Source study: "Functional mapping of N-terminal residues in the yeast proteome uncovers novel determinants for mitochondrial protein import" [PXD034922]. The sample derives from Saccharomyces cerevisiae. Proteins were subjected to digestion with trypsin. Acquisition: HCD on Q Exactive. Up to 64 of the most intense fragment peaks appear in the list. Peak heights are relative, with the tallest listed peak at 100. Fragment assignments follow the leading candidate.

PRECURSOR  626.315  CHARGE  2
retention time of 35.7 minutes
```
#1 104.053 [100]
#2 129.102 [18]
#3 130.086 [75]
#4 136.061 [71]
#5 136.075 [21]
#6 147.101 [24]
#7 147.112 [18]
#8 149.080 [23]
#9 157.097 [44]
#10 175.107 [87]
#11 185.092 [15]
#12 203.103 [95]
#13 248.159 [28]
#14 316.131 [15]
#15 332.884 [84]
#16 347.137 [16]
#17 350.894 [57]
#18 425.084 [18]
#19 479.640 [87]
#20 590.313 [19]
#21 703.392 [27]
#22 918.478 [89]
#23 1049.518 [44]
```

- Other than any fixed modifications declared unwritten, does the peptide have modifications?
  No, none to report.

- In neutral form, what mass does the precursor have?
  The neutral mass is 1250.615 Da, from (m/z − 1.00728) × 2.

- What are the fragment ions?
  m/z 147.112: y1 +K
m/z 248.159: y2 +T
m/z 590.313: y5 +NDI
m/z 703.392: y6 +L
m/z 918.478: y8 +SQ
m/z 1049.518: y9 +M
m/z 203.103: b2 +TT
m/z 129.102: y1-18
m/z 130.086: y1-17
m/z 185.092: b2-18
m/z 316.131: b3-18
m/z 175.107: a2
m/z 347.137: int MSQ
m/z 104.053: imm M

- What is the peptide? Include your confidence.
  TTMSQLNDITK (prob. 99%)

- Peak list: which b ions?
  b2.